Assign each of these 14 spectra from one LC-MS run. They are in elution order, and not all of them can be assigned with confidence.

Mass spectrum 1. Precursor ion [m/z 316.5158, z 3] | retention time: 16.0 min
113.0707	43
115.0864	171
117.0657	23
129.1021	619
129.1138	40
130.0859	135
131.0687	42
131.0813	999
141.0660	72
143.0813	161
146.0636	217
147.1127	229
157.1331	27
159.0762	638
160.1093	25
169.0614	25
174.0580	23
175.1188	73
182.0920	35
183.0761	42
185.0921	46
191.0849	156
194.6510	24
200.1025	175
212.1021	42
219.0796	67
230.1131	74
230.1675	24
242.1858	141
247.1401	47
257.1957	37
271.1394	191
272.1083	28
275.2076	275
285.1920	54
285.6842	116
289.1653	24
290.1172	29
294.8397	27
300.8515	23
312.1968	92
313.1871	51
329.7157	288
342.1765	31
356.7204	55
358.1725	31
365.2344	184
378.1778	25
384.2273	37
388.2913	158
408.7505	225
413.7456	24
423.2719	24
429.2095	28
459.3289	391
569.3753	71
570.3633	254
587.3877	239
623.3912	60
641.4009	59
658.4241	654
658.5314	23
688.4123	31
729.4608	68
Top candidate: MSAAQALKK [0.99]
Formula: C40H74N12O12S
Matched intensity: 85%
Stretches of unproven order: none
What each peak is: 131.0813 (int SA-CO), 658.4241 (y6), 159.0762 (int SA), 129.1021 (y1-H2O), 459.3289 (y4), 329.7157 (y6++), 275.2076 (y2), 570.3633 (y5-NH3), 587.3877 (y5), 147.1127 (y1), 408.7505 (y8++), 271.1394 (int AAQ), 365.2344 (y7++), 200.1025 (int AQ), 115.0864 (int AA-CO), 143.0813 (int AA), 388.2913 (y3), 191.0849 (a2), 242.1858 (int LK), 130.0859 (y1-NH3), 285.6842 (y5-NH3++), 230.1131 (int SAA), 141.0660 (int SA-H2O), 729.4608 (y7), 219.0796 (b2), 641.4009 (y6-NH3), 356.7204 (y7-NH3++), 313.1871 (int QAL), 212.1021 (int SAA-H2O), 257.1957 (y2-H2O), 342.1765 (int AAQA), 358.1725 (int SAAQ), 290.1172 (b3), 272.1083 (b3-H2O), 230.1675 (y4++), 194.6510 (y3++)

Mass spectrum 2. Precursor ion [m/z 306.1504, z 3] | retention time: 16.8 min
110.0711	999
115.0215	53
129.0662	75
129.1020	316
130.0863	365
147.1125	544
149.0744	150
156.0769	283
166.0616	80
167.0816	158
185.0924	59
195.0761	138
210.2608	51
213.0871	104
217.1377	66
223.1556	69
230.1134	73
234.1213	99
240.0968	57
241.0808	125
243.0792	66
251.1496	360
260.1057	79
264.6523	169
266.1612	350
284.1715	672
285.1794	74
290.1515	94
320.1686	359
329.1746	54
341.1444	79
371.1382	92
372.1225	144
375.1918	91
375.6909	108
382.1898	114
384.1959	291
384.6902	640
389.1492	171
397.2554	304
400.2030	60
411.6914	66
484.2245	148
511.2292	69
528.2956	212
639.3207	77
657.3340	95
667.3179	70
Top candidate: MQEMLHK [0.99]
Formula: C38H65N11O11S2
Matched intensity: 74%
Stretches of unproven order: M1-Q2
What each peak is: 110.0711 (imm(H)), 284.1715 (y2), 384.6902 (y6-NH3++), 147.1125 (y1), 130.0863 (y1-NH3), 251.1496 (int LH), 320.1686 (y5-H2O++), 266.1612 (y2-H2O), 129.1020 (y1-H2O), 397.2554 (y3), 384.1959 (y6-H2O++), 528.2956 (y4), 389.1492 (b3), 264.6523 (y4++), 372.1225 (b3-NH3), 382.1898 (int MLH), 657.3340 (y5), 371.1382 (b3-H2O), 260.1057 (b2), 639.3207 (y5-H2O), 511.2292 (int EMLH), 223.1556 (int LH-CO), 243.0792 (b2-NH3), 329.1746 (y5++)

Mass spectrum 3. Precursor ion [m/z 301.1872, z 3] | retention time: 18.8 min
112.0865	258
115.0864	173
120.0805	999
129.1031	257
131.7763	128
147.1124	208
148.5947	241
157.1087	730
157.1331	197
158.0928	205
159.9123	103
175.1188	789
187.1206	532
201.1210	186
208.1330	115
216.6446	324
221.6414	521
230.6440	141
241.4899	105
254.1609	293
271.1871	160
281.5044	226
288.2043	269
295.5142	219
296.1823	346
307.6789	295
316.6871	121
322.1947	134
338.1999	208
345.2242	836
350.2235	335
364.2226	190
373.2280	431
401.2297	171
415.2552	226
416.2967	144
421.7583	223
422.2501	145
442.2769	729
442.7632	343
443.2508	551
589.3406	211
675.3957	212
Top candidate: RRFPGLR [0.99]
Formula: C40H68N16O8
Matched intensity: 61%
Stretches of unproven order: none
What each peak is: 120.0805 (imm(F)), 345.2242 (y3), 175.1188 (y1), 157.1087 (b2++), 442.2769 (y4), 443.2508 (b3-NH3), 221.6414 (y4++), 373.2280 (y6++), 296.1823 (b2-NH3), 307.6789 (b5++), 288.2043 (y2), 112.0865 (imm(R-NH3)), 148.5947 (b2-NH3++), 295.5142 (p-NH3+++), 589.3406 (y5), 158.0928 (y1-NH3), 364.2226 (b6++), 401.2297 (int RFP), 230.6440 (b3++)

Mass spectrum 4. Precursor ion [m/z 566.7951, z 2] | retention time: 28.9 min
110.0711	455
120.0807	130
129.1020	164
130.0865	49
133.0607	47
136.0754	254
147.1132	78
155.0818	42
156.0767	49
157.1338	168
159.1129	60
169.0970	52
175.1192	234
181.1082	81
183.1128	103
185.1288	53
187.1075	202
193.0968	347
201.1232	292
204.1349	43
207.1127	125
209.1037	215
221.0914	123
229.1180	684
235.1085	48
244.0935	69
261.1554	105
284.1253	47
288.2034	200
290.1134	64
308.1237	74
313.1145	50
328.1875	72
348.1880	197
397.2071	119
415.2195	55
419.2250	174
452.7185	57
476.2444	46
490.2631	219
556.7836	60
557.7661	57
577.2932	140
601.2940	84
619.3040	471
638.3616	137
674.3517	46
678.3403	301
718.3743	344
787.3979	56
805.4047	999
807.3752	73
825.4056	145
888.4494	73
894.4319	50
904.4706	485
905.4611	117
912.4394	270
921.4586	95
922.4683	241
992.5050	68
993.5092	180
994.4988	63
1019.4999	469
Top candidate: IDVSVEAASGGK [0.99]
Formula: C47H81N13O19
Matched intensity: 50%
Stretches of unproven order: none
What each peak is: 805.4047 (y9), 229.1180 (b2), 904.4706 (y10), 619.3040 (y7), 1019.4999 (y11), 718.3743 (y8), 201.1232 (a2), 490.2631 (y6), 187.1075 (y2-NH3), 348.1880 (y4), 419.2250 (y5), 129.1020 (y1-H2O), 397.2071 (b4-H2O), 261.1554 (y3), 601.2940 (y7-H2O), 147.1132 (y1), 328.1875 (b3), 787.3979 (y9-H2O), 415.2195 (b4), 130.0865 (y1-NH3), 204.1349 (y2)
Further peaks fit a co-eluting peptide: GYSFTTTAER (2+, m/z 566.77): 175.1192 (y1), 221.0914 (b2), 308.1237 (b3), 476.2444 (y4), 577.2932 (y5), 678.3403 (y6), 825.4056 (y7), 912.4394 (y8)

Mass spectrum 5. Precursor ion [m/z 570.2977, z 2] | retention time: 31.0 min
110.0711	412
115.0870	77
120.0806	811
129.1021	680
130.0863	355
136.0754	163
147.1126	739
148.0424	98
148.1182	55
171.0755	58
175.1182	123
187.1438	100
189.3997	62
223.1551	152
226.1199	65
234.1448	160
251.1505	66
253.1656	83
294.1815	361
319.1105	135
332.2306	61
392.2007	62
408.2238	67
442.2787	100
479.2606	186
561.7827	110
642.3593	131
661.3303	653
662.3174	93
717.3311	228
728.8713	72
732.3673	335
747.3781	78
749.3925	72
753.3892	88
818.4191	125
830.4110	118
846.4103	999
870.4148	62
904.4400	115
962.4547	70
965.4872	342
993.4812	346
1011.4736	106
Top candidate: IREFDANFK [0.98]
Formula: C52H78N14O15
Matched intensity: 66%
Stretches of unproven order: I1-D5
What each peak is: 846.4103 (b7), 120.0806 (imm(F)), 147.1126 (y1), 129.1021 (y1-H2O), 661.3303 (b5), 294.1815 (y2), 130.0863 (y1-NH3), 993.4812 (b8), 965.4872 (a8), 732.3673 (b6), 479.2606 (y4), 818.4191 (a7), 561.7827 (p-NH3++), 253.1656 (b2-NH3), 408.2238 (y3)

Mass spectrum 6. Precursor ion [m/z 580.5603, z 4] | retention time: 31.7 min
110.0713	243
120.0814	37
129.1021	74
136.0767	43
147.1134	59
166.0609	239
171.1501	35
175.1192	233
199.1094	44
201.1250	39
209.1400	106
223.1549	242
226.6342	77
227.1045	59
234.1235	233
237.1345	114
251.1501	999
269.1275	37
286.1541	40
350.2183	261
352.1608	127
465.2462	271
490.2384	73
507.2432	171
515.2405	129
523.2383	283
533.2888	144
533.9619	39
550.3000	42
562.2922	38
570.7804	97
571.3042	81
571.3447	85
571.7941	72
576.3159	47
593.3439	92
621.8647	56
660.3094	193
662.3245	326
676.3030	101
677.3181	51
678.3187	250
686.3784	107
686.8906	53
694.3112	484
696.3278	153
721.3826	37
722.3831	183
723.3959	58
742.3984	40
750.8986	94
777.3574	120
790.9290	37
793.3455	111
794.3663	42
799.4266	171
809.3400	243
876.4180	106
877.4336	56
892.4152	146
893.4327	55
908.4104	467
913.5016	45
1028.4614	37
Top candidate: ERPPIEPEETPPRPSLYRR [0.90]
Formula: C102H163N31O31
Matched intensity: 17%
Stretches of unproven order: E1-R2, P3-I5, T10-R18
What each peak is: 678.3187 (b12-NH3++), 175.1192 (y1), 722.3831 (b6), 799.4266 (y13++), 533.2888 (y13+++), 686.3784 (y11++), 750.8986 (y12++), 593.3439 (b5), 621.8647 (y10++), 576.3159 (b5-NH3), 136.0767 (imm(Y)), 742.3984 (y12-NH3++), 286.1541 (b2), 269.1275 (b2-NH3)

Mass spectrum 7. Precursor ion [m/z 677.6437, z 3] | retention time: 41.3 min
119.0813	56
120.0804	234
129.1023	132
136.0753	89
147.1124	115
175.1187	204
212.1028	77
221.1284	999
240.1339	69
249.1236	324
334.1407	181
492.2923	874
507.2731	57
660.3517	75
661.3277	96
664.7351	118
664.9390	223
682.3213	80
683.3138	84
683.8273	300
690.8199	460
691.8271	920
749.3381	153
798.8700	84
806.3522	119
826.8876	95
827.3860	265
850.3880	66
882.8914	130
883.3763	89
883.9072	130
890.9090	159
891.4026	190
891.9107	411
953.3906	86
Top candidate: TFEGVDPQNTSM[+15.9949]RDVYR [0.90]
Formula: C85H131N25O31S
Matched intensity: 53%
Stretches of unproven order: T1-F2, P7-Y16
What each peak is: 221.1284 (a2), 691.8271 (y11++), 891.9107 (y15++), 249.1236 (b2), 827.3860 (y14++), 120.0804 (imm(F)), 175.1187 (y1), 334.1407 (int FEG), 749.3381 (y12++), 882.8914 (y15-H2O++), 136.0753 (imm(Y)), 683.3138 (y11-NH3++), 798.8700 (y13++)

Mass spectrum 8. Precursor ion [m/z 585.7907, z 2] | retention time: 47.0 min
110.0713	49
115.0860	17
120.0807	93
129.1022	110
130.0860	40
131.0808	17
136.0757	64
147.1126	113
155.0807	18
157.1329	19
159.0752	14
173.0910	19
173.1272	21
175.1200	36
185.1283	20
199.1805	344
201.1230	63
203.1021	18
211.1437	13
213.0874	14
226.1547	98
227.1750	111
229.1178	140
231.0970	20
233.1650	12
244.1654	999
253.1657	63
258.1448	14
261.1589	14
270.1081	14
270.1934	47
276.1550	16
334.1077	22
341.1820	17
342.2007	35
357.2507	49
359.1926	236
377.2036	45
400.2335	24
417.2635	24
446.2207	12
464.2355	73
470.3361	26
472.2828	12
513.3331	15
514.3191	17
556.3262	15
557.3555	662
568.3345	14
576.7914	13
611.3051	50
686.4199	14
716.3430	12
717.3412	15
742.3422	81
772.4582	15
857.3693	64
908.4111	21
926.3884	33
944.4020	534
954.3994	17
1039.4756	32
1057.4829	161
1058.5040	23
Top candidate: ILSDMFSTEK [0.99]
Formula: C51H83N11O18S
Matched intensity: 46%
Stretches of unproven order: none
What each peak is: 944.4020 (y8), 199.1805 (a2), 359.1926 (y3-H2O), 1057.4829 (y9), 147.1126 (y1), 227.1750 (b2), 129.1022 (y1-H2O), 120.0807 (imm(F)), 742.3422 (y6), 464.2355 (y4), 857.3693 (y7), 201.1230 (int LS), 611.3051 (y5), 377.2036 (y3), 130.0860 (y1-NH3), 926.3884 (y8-H2O), 1039.4756 (y9-H2O), 334.1077 (int SDM), 173.1272 (int LS-CO), 231.0970 (int TE), 203.1021 (int TE-CO), 276.1550 (y2), 213.0874 (int TE-H2O), 258.1448 (y2-H2O), 446.2207 (y4-H2O)

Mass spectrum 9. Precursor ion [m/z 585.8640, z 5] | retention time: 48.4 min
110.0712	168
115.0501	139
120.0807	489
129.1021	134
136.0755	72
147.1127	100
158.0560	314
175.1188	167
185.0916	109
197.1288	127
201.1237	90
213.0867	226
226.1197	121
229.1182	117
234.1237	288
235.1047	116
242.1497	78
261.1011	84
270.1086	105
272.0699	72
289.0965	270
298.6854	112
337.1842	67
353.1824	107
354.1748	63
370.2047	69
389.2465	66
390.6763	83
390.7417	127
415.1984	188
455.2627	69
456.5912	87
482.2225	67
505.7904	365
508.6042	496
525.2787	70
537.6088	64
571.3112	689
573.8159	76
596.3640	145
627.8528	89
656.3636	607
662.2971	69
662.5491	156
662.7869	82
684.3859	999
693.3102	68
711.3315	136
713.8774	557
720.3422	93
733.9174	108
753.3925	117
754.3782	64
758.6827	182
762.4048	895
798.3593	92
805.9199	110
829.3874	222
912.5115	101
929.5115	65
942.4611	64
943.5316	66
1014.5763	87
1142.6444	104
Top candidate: NFQDFDC[+57.0215]QEHDIETPHGMVHVTIR [0.90]
Formula: C125H185N37O41S2
Matched intensity: 15%
Stretches of unproven order: N1-F5, C7-T14, G17-M18, V19-V21, T22-I23
What each peak is: 120.0807 (imm(F)), 234.1237 (a2), 758.6827 (y19+++), 110.0712 (imm(H)), 175.1188 (y1), 912.5115 (y8), 720.3422 (y18+++), 242.1497 (y6+++), 573.8159 (y10++), 525.2787 (y9++), 389.2465 (y3)

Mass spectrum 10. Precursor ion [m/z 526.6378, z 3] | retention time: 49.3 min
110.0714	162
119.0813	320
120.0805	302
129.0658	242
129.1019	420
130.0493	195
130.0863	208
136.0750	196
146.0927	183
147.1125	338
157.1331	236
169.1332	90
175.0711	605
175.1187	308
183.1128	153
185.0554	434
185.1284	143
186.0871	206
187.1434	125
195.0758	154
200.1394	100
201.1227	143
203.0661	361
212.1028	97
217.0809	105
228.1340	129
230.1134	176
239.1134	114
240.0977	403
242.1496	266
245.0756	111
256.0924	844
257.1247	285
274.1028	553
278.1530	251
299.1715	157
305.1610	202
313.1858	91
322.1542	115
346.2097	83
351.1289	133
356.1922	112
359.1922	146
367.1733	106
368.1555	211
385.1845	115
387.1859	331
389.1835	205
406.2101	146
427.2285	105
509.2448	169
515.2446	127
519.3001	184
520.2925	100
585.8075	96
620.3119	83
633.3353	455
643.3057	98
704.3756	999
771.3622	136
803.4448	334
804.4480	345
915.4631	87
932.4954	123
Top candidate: LNDGHVVTLGLLAQK [0.60]; else none of these [0.40]
What each peak is: 129.1019 (y1-H2O), 147.1125 (y1), 130.0863 (y1-NH3), 110.0714 (imm(H)), 359.1922 (b7-H2O++), 228.1340 (b2), 932.4954 (b9-NH3), 200.1394 (a2), 346.2097 (y3)
Further peaks fit a co-eluting peptide: DSAIQQQVANLQMK (3+, m/z 525.27): 203.0661 (b2), 274.1028 (b3), 278.1530 (y2), 387.1859 (b4), 406.2101 (y3), 515.2446 (b5), 633.3353 (y5), 643.3057 (b6), 704.3756 (y6), 771.3622 (b7), 803.4448 (y7)

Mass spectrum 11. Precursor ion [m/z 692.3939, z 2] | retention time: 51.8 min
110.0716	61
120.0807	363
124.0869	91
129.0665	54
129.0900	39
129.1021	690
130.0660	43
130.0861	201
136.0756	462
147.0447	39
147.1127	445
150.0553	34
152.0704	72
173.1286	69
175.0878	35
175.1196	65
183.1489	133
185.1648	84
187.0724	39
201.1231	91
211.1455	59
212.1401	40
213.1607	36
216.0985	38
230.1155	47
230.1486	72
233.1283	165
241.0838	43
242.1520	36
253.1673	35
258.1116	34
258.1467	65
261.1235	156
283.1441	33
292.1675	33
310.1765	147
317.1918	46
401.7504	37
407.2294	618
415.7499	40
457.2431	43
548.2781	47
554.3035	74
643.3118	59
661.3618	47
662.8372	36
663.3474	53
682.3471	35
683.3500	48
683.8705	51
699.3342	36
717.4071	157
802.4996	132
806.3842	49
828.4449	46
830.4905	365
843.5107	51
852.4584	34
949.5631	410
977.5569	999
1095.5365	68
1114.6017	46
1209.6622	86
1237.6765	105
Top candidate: LRYVANLFPYK [0.70]; else LRYVANIFPYK [0.30]
These differ only by I and L, which have the same mass.
What each peak is for the leading candidate: 977.5569 (b8), 129.1021 (y1-H2O), 407.2294 (y3), 136.0756 (imm(Y)), 147.1127 (y1), 949.5631 (a8), 830.4905 (b7), 120.0807 (imm(F)), 130.0861 (y1-NH3), 233.1283 (int PY-CO), 717.4071 (b6), 261.1235 (int PY), 310.1765 (y2), 802.4996 (a7), 1237.6765 (b10), 554.3035 (y4), 683.8705 (p-NH3++), 1114.6017 (y9), 415.7499 (b7++), 253.1673 (b2-NH3), 852.4584 (y7), 292.1675 (y2-H2O)

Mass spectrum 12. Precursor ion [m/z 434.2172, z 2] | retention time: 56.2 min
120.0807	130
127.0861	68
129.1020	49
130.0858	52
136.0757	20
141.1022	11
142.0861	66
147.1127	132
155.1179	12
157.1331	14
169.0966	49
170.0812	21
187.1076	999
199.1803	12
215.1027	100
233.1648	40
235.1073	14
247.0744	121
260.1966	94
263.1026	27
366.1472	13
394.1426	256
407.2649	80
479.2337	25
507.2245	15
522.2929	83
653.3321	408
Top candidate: DVMDFIK [0.99]
Formula: C39H62N8O12S
Matched intensity: 88%
Stretches of unproven order: D1-V2
What each peak is: 187.1076 (a2), 653.3321 (y5), 394.1426 (int MDF), 147.1127 (y1), 120.0807 (imm(F)), 247.0744 (int MD), 215.1027 (b2), 260.1966 (y2), 522.2929 (y4), 407.2649 (y3), 130.0858 (y1-NH3), 129.1020 (y1-H2O), 263.1026 (int DF), 507.2245 (int MDFI), 235.1073 (int DF-CO)

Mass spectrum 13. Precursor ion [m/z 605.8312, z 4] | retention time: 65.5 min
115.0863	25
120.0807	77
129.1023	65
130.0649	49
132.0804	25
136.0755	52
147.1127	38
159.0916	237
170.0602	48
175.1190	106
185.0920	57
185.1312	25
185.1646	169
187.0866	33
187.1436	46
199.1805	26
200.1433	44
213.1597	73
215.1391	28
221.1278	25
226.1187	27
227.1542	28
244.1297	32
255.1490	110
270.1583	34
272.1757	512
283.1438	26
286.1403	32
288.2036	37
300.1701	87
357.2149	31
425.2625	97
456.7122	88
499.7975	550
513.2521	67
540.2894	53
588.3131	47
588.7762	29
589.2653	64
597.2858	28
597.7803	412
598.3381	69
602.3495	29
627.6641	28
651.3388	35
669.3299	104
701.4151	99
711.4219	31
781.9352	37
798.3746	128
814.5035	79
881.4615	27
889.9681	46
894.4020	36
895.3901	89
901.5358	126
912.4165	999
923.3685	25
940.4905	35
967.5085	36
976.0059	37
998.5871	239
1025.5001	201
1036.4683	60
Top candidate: AATIIATSEGSLWGLDRVTFRR [0.90]
Formula: C107H174N32O32
Matched intensity: 12%
Stretches of unproven order: A1-T3, S8-E9, G10-R21
What each peak is: 159.0916 (imm(W)), 175.1190 (y1), 120.0807 (imm(F)), 889.9681 (y15++), 781.9352 (y13++), 976.0059 (y17++), 967.5085 (y17-NH3++), 940.4905 (y16++), 244.1297 (b3), 357.2149 (b4), 881.4615 (y15-NH3++), 226.1187 (b3-H2O), 115.0863 (a2)
Further peaks fit a co-eluting peptide: VLPSIVNEVLK (2+, m/z 605.87): 147.1127 (y1), 213.1597 (b2), 602.3495 (y5), 701.4151 (y6), 814.5035 (y7), 901.5358 (y8), 998.5871 (y9)

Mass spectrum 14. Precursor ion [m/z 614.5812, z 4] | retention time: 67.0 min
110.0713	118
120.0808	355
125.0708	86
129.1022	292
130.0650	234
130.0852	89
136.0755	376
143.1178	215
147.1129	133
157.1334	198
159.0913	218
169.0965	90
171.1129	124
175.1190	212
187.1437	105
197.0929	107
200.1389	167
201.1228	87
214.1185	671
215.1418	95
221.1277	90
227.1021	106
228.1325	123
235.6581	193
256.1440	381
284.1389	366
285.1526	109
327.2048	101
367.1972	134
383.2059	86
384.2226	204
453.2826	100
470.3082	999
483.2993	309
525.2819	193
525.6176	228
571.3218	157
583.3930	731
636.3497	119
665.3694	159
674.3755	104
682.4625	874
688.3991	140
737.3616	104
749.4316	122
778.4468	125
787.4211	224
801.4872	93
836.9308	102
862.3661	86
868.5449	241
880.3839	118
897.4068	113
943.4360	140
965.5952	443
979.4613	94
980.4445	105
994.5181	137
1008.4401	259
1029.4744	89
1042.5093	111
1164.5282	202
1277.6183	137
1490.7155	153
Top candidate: VNLGVGAYRTDESQPWVLPVVR [0.90]
Formula: C111H175N31O32
Matched intensity: 55%
Stretches of unproven order: V1-N2, V5-Q14, P19-V21
What each peak is: 470.3082 (y4), 682.4625 (y6), 583.3930 (y5), 214.1185 (b2), 965.5952 (y8), 256.1440 (int PW-CO), 136.0755 (imm(Y)), 284.1389 (int PW), 868.5449 (y7), 159.0913 (imm(W)), 143.1178 (int LG-CO), 175.1190 (y1), 384.2226 (b4), 235.6581 (y4++), 200.1389 (int NL-CO), 1490.7155 (b14), 367.1972 (b4-NH3), 171.1129 (int LG), 228.1325 (int NL), 197.0929 (b2-NH3), 327.2048 (b3), 453.2826 (y4-NH3), 383.2059 (int PWV)

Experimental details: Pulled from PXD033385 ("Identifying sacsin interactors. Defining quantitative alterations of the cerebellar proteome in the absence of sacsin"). Organisms in this study: Homo sapiens and Mus musculus. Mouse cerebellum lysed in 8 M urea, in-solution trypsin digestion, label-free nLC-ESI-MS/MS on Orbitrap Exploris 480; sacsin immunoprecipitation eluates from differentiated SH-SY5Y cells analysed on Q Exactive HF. Sample conditions: strain: C57BL/6; material: cerebellum; genotype: Sacs knockout; extract: whole tissue lysate (8 M urea); method: Orbitrap Exploris 480. The enzyme used for digestion was trypsin. Spectra were acquired by HCD fragmentation.